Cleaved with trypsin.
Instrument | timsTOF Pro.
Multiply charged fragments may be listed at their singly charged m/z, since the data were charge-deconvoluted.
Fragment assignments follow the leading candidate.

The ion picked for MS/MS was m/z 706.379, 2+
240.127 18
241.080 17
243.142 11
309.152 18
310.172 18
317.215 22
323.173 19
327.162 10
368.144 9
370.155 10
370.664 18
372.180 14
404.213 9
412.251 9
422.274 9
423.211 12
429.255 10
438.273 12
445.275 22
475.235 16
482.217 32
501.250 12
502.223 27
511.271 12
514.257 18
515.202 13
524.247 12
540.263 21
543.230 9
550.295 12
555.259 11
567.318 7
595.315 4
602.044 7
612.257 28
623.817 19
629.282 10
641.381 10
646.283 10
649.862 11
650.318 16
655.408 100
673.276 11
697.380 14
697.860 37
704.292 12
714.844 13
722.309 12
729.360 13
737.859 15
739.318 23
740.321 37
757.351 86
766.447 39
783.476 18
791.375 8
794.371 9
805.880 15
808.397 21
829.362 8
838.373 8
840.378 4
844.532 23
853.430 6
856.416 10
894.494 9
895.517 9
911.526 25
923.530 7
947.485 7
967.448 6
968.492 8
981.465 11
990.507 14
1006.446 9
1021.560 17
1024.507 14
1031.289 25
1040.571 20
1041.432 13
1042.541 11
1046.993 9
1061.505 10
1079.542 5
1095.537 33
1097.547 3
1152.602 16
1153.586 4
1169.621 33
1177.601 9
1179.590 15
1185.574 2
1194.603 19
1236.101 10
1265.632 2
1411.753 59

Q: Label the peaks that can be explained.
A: 655.41 is y6 | 757.35 is b7 | 1411.75 is prec | 766.45 is y7-NH3 | 697.86 is prec-NH3²⁺ | 740.32 is b7-NH3 | 1169.62 is y10 | 1095.54 is b10 | 612.26 is b6-NH3 | 911.53 is y8 | 445.28 is y4 | 317.22 is y3 | 1040.57 is y9 | 1194.60 is b11 | 370.66 is b7-NH3²⁺ | 783.48 is y7 | 475.24 is b9-H2O²⁺ | 1152.60 is y10-NH3 | 372.18 is b4 | 697.38 is prec-H2O²⁺ | 243.14 is b3 | 629.28 is b6 | 412.25 is int LQVA | 1177.60 is b11-NH3 | 894.49 is y8-NH3 | 1265.63 is b12

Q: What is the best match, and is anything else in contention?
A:
1. GGKEEQQPLQVAK, secure, 99%

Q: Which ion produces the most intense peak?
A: The annotation at m/z 655.408 is y6, which stands for the last 6 residues (PLQVAK), charge 1+.

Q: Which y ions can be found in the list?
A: y3, y4, y6, y7, y8, y9 and y10.

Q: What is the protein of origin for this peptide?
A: Synaptopodin-2 (Synpo2, Q91YE8), residues 23 to 35.